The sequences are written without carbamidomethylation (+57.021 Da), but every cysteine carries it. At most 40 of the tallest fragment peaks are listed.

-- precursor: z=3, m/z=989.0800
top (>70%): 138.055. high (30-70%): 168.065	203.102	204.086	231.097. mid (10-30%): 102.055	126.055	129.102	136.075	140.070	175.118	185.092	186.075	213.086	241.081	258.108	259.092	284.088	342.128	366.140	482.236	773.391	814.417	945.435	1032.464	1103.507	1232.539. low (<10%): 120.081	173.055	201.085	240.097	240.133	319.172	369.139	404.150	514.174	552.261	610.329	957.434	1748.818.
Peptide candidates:
  TEGDEEAEEEQEENLEASGDYKYSGR with an M+1 precursor (0.90)
Mods: none | Calculated mass: 2963.2064 Da | Share of listed intensity explained: 36% | Bonds covered: 10 of 25 | Neutral mass: 2964.218 Da (M+1 peak) | Stretches of unproven order: T1-E2, G3-L15, G19-D20, S24-G25
Peak annotations:
102.055,Imm-E
136.075,Imm-Y
175.118,y(1)
203.102,a(2)
213.086,b(2)-H2O
231.097,b(2)
319.172,y(3)
482.236,y(4)
514.174,b(5)-H2O
552.261,y(10)++
610.329,y(5)
773.391,y(6)
945.435,y(8)
1032.464,y(9)
1103.507,y(10)
1232.539,y(11)

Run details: The sample was sourced from Homo sapiens. Sample details: material: peripheral blood mononuclear cells; treatment: inflammatory stimulation plus dexamethasone; extract: nuclear proteins; method: Q Exactive LC-MS/MS. Proteins were digested with trypsin. Fragmentation by HCD.